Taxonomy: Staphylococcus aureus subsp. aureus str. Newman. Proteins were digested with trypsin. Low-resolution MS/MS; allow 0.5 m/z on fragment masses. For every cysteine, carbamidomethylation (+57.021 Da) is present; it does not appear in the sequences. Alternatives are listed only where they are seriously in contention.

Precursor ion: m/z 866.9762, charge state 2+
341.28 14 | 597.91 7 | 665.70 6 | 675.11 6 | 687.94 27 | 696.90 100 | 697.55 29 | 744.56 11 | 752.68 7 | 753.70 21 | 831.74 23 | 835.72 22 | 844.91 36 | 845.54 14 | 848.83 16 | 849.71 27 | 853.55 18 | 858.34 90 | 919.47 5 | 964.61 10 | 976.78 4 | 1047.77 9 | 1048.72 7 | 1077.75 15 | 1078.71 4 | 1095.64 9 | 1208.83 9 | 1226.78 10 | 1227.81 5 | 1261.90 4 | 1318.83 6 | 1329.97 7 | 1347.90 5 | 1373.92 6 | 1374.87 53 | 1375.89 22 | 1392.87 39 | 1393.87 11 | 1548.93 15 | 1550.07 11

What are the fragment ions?
y7 at 853.55, y9 at 1095.64, y10^2 at 597.91, y12 at 1392.87, y12^2 at 696.90, y13^2 at 753.70, b3 at 341.28, b14 at 1548.93, y12-18^2 at 687.94, y13-18^2 at 744.56, b9-17 at 964.61, p-18^2 at 858.34, y12 13C at 1393.87, b14 13C at 1550.07

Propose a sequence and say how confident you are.
1) NLIPTVIETTNR(+10)GER(+10), probability 0.99

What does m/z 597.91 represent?
Identity of m/z 597.91: y10^2 - the last 10 residues (VIETTNRGER), charge 2+.

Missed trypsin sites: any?
The peptide contains none.